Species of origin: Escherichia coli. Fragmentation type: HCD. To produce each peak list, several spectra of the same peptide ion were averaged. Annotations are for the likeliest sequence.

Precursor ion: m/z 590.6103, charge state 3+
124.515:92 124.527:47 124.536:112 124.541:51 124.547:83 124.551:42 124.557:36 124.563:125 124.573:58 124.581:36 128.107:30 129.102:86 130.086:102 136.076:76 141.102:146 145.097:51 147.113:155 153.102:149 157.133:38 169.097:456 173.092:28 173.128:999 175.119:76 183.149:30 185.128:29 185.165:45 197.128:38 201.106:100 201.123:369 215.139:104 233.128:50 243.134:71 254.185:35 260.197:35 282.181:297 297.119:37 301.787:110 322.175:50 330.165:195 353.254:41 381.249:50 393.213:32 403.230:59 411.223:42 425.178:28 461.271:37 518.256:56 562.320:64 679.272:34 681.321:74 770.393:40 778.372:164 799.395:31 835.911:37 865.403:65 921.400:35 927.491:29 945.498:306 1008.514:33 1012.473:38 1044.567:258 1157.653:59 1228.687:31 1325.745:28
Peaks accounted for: 175.119 is y1 +R; 403.230 is y3 +VE; 518.256 is y4 +D; 681.321 is y5 +Y; 778.372 is y6 +P; 865.403 is y7 +S; 1012.473 is y8 +F; 297.119 is b3-H2O; 425.178 is b4-H2O; 136.076 is immonium Y
Putative peptide: ENAQMALFSPYDVER
Certainty: 90%
Close rivals: none in contention
Monoisotopic mass: 1768.8090 Da
Share of listed intensity explained: 11%
Bond coverage: 7 of 14